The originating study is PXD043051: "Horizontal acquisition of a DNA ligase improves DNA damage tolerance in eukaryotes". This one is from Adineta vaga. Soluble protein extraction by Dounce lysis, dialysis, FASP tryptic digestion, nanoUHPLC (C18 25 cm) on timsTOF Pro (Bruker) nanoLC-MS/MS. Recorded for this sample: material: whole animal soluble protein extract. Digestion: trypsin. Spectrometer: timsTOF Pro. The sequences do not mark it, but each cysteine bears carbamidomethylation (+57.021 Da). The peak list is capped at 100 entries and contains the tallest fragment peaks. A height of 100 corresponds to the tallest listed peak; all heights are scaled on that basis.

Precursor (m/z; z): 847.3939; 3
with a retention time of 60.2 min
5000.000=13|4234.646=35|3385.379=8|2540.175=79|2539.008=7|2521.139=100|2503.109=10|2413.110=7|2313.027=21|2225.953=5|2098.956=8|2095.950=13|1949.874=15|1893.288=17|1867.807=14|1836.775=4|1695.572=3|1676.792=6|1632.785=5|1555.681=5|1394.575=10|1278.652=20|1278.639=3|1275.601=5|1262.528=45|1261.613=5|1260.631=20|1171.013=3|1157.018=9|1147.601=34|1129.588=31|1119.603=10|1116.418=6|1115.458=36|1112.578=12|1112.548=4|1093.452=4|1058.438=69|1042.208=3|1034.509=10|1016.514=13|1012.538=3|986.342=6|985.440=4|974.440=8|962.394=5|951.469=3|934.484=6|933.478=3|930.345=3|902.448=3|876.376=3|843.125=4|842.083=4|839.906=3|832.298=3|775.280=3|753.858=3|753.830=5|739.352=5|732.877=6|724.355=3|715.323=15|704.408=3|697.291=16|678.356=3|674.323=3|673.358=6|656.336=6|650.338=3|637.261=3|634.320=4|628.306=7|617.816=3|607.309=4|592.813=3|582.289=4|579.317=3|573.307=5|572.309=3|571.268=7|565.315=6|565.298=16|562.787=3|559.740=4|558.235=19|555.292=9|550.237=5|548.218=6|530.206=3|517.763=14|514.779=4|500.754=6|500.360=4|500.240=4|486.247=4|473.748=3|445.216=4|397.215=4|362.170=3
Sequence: QVTDKTPYTIMFGPDMCGVDHK
Reliability: near certain
Modified residues: only the fixed ones
Backbone bonds with an ion: 11 of 21
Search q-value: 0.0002
Stretches of unproven order: Q1-V2, T3-K5, P7-Y8, P14-M16, G18-K22
Peak assignments:
m/z 2540.175: precursor+
m/z 1058.438: y9+
m/z 1262.528: y11+
m/z 1115.458: y10+
m/z 1147.601: b10+
m/z 1129.588: b10-H2O+
m/z 2313.027: y20+
m/z 1260.631: b11-H2O+
m/z 558.235: y10++
m/z 565.298: b10-H2O++
m/z 697.291: y12++
m/z 715.323: y6+
m/z 1867.807: y16+
m/z 517.763: b9++
m/z 1016.514: b9-H2O+
m/z 1119.603: a10+
m/z 1034.509: b9+
m/z 1157.018: y20++
m/z 555.292: y5+
m/z 673.358: b6+
m/z 656.336: b6-NH3+
m/z 1676.792: b15-H2O+
m/z 732.877: b13-H2O++
m/z 1261.613: b11-NH3+
m/z 753.830: y13++
m/z 933.478: b8+
m/z 572.309: b5+
m/z 1278.639: b11+
m/z 362.170: int. TPY